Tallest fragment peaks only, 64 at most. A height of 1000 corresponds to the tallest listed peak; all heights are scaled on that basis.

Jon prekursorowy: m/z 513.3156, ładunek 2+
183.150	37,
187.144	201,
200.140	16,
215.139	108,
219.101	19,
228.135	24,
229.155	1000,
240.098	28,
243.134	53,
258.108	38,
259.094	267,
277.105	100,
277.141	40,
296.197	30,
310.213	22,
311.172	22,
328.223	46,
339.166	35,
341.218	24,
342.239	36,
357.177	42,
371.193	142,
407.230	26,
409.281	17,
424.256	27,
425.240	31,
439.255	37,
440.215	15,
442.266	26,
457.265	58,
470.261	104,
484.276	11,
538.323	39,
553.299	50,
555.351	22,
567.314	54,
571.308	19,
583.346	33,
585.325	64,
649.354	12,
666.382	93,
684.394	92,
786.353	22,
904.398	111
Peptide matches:
1) TILEQVLPI, very strong, 99%
Mods: none | Formula: C48H84N10O14 | Monoisotopic mass: 1024.6168 Da | Share of listed intensity explained: 71% | Backbone bonds with an ion: 6 of 8 | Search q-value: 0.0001 | Protein: DnaJ homolog subfamily B member 1 (Dnajb1, Q9QYJ3) | Protein positions: 332-340 | Order taken from the database: T1-I2, P8-I9
Peak labels: a(2) at 187.144; int(QV-CO) at 200.140; b(2) at 215.139; int(QV) at 228.135; y(2) at 229.155; int(EQ-H2O) at 240.098; int(LE) at 243.134; int(EQ) at 258.108; b(3)-H2O at 310.213; b(3) at 328.223; int(EQV-H2O) at 339.166; int(QVL) at 341.218; y(3) at 342.239; int(EQV) at 357.177; int(LEQ) at 371.193; b(4)-H2O at 439.255; b(4) at 457.265; int(LEQV) at 470.261; int(ILEQ) at 484.276; b(5)-H2O at 567.314; b(5) at 585.325; b(6)-H2O at 666.382; b(6) at 684.394

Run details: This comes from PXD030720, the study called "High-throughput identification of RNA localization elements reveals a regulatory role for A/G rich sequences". Source organism: Mus musculus. Sample details: material: RNA pull-down eluate from differentiated neuronal cell lysate; extract: desthiobiotinylated RNA affinity purification. Digestion enzyme: trypsin. Tandem mass spectra were obtained on Q Exactive HF. Note that fragments of known charge are reported as if singly charged.